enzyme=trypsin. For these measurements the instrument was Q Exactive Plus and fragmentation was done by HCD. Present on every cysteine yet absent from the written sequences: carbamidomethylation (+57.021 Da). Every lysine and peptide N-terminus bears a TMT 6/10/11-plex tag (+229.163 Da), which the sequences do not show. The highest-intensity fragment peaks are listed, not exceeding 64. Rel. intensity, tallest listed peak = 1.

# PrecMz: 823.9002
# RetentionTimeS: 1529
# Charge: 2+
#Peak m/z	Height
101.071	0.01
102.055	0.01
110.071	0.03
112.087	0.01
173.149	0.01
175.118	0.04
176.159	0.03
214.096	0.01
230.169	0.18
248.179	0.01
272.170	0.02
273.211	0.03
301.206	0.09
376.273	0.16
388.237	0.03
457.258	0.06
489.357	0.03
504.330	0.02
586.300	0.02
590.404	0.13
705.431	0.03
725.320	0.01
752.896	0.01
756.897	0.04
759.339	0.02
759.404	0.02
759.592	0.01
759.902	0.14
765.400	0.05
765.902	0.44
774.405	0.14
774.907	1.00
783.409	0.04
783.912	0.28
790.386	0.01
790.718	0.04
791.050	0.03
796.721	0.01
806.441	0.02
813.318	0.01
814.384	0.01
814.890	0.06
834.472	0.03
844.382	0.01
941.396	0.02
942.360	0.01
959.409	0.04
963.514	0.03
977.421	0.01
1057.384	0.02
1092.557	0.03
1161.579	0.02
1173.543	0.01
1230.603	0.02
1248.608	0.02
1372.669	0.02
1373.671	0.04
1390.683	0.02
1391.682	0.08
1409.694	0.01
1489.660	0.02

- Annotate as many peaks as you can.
  y1 +K 376.273, y2 +L 489.357, y3 +T 590.404, y4 +D 705.431, y5 +E 834.472, y6 +E 963.514, y7 +E 1092.557, b1 +A 301.206, b2 +S 388.237, b5 +S(ph)EE 813.318, b6 +E 942.360, b7 +D 1057.384, y8-H3PO4 1161.579, y9-H3PO4 1248.608, b3-H3PO4 457.258, b4-H3PO4 586.300, b6-H3PO4 844.382, b7-H3PO4 959.409, b9-H3PO4 1173.543, a1 273.211, precursor-H3PO4 2+ 774.907, precursor-H2O 2+ 814.890, Imm-E 102.055, cleaved tag 230.169

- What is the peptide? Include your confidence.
  ASS(ph)EEEDTLK
Est. probability: 98%